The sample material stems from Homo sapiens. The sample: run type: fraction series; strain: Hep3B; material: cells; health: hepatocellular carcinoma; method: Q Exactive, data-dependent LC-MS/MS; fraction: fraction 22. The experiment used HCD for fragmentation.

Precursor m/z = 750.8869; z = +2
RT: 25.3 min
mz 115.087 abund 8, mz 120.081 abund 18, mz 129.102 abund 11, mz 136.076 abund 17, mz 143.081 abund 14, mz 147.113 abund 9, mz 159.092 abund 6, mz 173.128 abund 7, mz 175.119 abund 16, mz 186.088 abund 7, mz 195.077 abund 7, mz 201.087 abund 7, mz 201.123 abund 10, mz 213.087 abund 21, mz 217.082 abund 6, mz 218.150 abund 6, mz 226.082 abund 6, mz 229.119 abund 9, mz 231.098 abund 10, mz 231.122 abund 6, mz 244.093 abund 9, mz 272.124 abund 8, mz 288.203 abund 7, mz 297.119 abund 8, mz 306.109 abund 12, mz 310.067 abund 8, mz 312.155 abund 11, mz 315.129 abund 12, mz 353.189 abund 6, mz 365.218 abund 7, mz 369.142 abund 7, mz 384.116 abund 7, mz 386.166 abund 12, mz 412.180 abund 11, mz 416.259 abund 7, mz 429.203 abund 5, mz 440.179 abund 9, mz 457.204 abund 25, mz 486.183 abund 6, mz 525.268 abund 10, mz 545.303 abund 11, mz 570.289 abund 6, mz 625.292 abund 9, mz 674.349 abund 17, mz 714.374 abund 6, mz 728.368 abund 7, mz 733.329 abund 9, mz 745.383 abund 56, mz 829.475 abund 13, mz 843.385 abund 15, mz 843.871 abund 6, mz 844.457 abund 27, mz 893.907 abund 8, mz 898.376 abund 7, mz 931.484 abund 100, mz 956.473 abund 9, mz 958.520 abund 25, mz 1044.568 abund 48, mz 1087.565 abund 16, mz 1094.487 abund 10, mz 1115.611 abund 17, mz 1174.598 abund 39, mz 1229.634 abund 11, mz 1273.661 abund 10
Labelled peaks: 175.119 -> y1 +R; 288.203 -> y2 +I; 416.259 -> y3 +Q; 545.303 -> y4 +E; 674.349 -> y5 +E; 745.383 -> y6 +A; 844.457 -> y7 +V; 931.484 -> y8 +S; 1044.568 -> y9 +L; 1115.611 -> y10 +A; 143.081 -> b2 +AA; 272.124 -> b3 +E; 386.166 -> b4 +N; 457.204 -> b5 +A; 570.289 -> b6 +L; 956.473 -> b10; 369.142 -> b4-NH3; 440.179 -> b5-NH3; 115.087 -> a2; 173.128 -> internal LS-CO; 186.088 -> internal NA; 201.087 -> internal AE; 201.123 -> internal LS; 226.082 -> internal EN-H2O; 244.093 -> internal EN; 297.119 -> internal AEN-H2O; 315.129 -> internal AEN
Peptide matches: {"AAENALSVAEEQIR": 0.99}
Modified residues: none; Precursor error: +0.8 ppm; Protein's organism: Homo sapiens; Observed mass: 1499.759 Da